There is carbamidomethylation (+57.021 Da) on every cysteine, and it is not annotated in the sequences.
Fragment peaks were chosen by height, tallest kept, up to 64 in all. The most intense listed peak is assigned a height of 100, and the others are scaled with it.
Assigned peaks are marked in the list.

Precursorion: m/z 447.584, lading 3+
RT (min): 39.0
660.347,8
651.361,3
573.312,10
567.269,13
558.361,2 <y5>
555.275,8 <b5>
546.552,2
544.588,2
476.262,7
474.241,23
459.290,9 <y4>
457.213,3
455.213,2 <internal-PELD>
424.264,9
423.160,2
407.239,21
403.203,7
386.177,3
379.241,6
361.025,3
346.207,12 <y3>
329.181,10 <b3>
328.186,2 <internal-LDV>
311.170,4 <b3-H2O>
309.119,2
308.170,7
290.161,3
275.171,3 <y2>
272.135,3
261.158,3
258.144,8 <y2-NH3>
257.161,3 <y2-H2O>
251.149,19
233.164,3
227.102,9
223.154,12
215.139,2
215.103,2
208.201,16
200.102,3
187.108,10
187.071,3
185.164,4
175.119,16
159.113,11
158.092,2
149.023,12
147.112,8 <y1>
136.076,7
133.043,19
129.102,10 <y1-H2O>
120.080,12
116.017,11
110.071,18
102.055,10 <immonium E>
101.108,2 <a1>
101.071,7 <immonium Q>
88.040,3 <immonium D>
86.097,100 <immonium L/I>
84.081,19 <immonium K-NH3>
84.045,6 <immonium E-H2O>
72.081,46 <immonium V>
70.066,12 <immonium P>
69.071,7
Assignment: KAEPELDVIAQK
Chance of being right: 99%
Modified residues: none | Formula: C59H101N15O20 | Theoretical neutral mass: 1339.7347 Da | Explained intensity: 46% | Protein: Microtubule-associated protein (MAP2, A0ABI7YUH5) | Residues: 1203-1214 | Protein's organism: Felis catus | Observed mass: 1339.730 Da
Likely interfering peptide: HLGVCISVANNR [z=3] - y1 (175.119), b2 (251.149), b3 (308.170), y3 (403.203), b4 (407.239), y4 (474.241), b5 (567.269), y5 (573.312)

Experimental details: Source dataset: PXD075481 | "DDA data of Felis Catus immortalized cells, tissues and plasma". The sample was taken from Felis catus. Digestion enzyme: trypsin. Peptides were fragmented with HCD and the spectra were recorded on Q Exactive HF.